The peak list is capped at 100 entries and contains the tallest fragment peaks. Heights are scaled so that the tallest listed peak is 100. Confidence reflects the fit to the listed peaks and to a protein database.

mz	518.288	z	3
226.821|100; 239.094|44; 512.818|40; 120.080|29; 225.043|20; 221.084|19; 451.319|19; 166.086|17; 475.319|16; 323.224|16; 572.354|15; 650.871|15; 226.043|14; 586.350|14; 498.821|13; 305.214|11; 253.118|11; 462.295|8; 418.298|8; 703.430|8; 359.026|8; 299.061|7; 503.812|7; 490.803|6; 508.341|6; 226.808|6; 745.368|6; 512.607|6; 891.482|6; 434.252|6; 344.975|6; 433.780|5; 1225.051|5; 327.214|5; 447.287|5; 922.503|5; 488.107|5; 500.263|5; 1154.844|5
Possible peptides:
- [TMTpro]-EK[TMTpro]GTFESF (prob. 99%)
PTMs: a TMTpro tag on the N-terminus and a TMTpro tag on K2
Formula: C59[13C]14H111N11[15N]4O21
Bond coverage: 7 of 7
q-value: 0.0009
Source protein: Asparaginase (aspG, Q6MHB7)
Protein positions: 165-172
Taxon: Bdellovibrio bacteriovorus
Precursor neutral mass: 1551.842 Da
Ions assigned:
b4++	512.818
immonium F	120.080
y1+	166.086
b6++	650.871
b5++	586.350
tag ion	305.214
y2+	253.118
b3++	462.295
b4-H2O++	503.812
prec-NH3+++	512.607
b1+	434.252
b2++	433.780

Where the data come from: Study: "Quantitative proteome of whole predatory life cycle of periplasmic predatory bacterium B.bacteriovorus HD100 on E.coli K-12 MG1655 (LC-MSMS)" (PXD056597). Biological source: Bdellovibrio bacteriovorus HD100. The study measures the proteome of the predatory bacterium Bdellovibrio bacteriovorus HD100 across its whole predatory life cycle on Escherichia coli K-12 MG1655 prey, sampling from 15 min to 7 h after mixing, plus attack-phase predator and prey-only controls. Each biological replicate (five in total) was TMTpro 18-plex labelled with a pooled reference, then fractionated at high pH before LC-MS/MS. Sample conditions: strain: HD100 and K-12 MG1655; material: cell pellet; genotype: wild type; medium: Ca/HEPES buffer. The digest was prepared with trypsin. Instrument used: Orbitrap Fusion Lumos.